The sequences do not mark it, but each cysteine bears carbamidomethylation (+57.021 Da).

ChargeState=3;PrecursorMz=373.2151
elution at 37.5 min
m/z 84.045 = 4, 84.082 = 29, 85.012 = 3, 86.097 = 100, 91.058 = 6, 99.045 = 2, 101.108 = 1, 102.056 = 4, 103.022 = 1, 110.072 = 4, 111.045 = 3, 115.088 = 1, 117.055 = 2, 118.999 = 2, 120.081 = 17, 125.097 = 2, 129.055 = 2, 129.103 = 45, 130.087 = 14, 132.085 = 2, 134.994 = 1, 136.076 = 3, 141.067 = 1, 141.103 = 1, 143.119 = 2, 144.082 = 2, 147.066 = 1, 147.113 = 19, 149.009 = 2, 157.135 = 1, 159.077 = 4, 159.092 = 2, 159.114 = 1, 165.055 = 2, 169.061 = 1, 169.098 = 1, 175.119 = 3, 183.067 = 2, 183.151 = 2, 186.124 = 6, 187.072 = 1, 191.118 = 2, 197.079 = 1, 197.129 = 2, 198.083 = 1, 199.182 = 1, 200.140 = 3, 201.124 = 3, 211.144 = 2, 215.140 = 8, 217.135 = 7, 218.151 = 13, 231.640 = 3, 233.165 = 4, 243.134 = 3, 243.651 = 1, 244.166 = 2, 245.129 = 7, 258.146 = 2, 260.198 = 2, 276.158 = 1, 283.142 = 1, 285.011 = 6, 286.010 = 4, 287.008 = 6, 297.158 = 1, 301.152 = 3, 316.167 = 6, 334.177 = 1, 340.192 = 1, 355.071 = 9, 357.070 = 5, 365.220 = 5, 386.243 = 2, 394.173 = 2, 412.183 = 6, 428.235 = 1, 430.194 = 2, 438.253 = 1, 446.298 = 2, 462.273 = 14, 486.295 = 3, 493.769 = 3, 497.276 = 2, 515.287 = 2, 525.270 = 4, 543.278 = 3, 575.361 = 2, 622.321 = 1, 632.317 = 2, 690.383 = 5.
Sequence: IEGKDLPFAK
Chance of being right: 99%
PTMs: none; Calculated monoisotopic mass: 1116.6179 Da; Explained intensity: 73%; Backbone bonds with an ion: 7 of 9; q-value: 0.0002; Source protein: Probable periplasmic serine endoprotease DegP-like (degP, Q1Q2D9); Species: Kuenenia stuttgartiensis; Residues whose order the peaks leave open: I1-E2, G3-K4
Matched peaks:
* 86.10 = imm L/I
* 129.10 = y1-H2O+
* 84.08 = imm K-NH3
* 147.11 = y1+
* 120.08 = imm F
* 130.09 = y1-NH3+
* 462.27 = y4+
* 218.15 = y2+
* 215.14 = a2+
* 245.13 = internal PF
* 217.14 = internal PF-CO
* 316.17 = internal PFA
* 186.12 = internal GK
* 365.22 = y3+
* 690.38 = y6+
* 525.27 = b5-H2O+
* 159.08 = internal EG-CO
* 102.06 = imm E
* 84.05 = imm E-H2O
* 200.14 = y2-H2O+
* 201.12 = y2-NH3+
* 231.64 = y4++
* 243.13 = b2+
* 543.28 = b5+
* 301.15 = internal GKD
* 493.77 = y9-H2O++
* 575.36 = y5+
* 515.29 = a5+
* 430.19 = internal EGKD
* 211.14 = internal LP
* 183.15 = internal LP-CO
* 101.11 = imm K
* 438.25 = y8++
* 187.07 = internal EG
* 169.06 = internal EG-H2O

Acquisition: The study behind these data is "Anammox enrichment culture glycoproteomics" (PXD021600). The study covers Candidatus Kuenenia stuttgartensis and Candidatus Brocadia sapporoensis. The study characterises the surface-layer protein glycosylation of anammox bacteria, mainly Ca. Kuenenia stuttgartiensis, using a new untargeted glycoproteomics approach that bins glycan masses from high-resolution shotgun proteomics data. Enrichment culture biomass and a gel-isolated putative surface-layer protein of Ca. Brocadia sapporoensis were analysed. Sample conditions: material: enrichment culture biomass. The proteins had been digested by trypsin. Acquisition: HCD on Q Exactive.